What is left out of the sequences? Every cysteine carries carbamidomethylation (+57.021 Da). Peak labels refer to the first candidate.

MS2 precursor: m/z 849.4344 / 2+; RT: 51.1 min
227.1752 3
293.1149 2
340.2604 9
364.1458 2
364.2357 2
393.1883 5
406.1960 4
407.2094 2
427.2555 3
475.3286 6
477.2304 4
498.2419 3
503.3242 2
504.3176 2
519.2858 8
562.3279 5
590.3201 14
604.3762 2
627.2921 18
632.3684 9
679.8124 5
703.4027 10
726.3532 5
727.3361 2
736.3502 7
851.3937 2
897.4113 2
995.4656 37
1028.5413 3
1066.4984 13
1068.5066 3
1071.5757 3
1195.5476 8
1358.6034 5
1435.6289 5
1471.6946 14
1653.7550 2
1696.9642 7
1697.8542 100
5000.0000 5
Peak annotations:
| m/z | ion |
|---|---|
| 627.2921 | y5 |
| 726.3532 | y6 |
| 995.4656 | y9 |
| 498.2419 | y9^2 |
| 1066.4984 | y10 |
| 1195.5476 | y11 |
| 1358.6034 | y12 |
| 679.8124 | y12^2 |
| 1471.6946 | y13 |
| 736.3502 | y13^2 |
| 227.1752 | b2 |
| 340.2604 | b3 |
| 503.3242 | b4 |
| 632.3684 | b5 |
| 703.4027 | b6 |
| 1071.5757 | b10 |
| 727.3361 | y13-H2O^2 |
| 475.3286 | a4 |
| 604.3762 | a5 |
| 1697.8542 | prec |
| 293.1149 | internal-YE |
| 406.1960 | internal-IYE |
| 519.2858 | internal-LIYE |
Proposed peptide: ILIYEAPGDVPHDMK
Certainty: 50%
Other contenders: ILLYEAPGDVPHDMK [50%]
Leucine and isoleucine cannot be told apart here.
Observed mass: 1696.854 Da

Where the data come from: This sample is of Adineta vaga origin. Experimental condition: material: whole animal soluble protein extract. Cleavage enzyme: trypsin. Instrument used: timsTOF Pro.